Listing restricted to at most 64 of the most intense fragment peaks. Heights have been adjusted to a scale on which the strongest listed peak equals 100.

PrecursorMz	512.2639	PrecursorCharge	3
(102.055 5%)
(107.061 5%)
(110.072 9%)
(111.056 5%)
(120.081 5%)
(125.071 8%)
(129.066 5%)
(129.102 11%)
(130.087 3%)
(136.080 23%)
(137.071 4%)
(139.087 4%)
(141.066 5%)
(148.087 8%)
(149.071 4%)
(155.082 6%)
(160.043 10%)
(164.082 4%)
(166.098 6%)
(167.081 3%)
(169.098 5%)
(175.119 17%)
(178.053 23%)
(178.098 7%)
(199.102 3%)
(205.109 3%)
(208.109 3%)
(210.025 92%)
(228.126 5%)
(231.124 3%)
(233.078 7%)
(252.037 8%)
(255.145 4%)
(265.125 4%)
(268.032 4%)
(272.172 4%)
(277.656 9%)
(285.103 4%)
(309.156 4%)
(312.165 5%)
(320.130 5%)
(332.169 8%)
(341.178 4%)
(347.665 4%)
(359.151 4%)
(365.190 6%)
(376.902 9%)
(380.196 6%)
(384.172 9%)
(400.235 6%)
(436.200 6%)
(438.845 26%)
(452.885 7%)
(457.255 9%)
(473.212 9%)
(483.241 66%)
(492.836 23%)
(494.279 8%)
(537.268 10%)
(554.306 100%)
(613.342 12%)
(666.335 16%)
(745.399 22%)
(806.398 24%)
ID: HM(ox)VVPTQATPGAPGR
Confidence: near certain
Chemical formula: C65H107N21O20S | Precursor mass error: -1.5 ppm | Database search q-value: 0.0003 | Protein's organism: Chlamydomonas reinhardtii | Observed mass: 1533.770 Da
Marked peaks: 110.07 = H immonium; 175.12 = y1; 277.66 = y6 2+; 285.10 = b2; 312.17 = y3-NH3; 332.17 = b6-H2O 2+; 341.18 = b6 2+; 380.20 = PGAPG internal; 384.17 = b3; 400.24 = y4; 457.26 = y5; 483.24 = b4; 554.31 = y6; 745.40 = b7-CH4SO

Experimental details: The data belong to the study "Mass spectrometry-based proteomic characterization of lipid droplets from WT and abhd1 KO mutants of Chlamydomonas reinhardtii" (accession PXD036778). The sample derives from Chlamydomonas reinhardtii. Experimental condition: material: isolated lipid droplets; treatment: nitrogen starvation; genotype: abhd1-2 knockout. The protein sample was treated with trypsin for digestion. Which instrument? Q Exactive HF.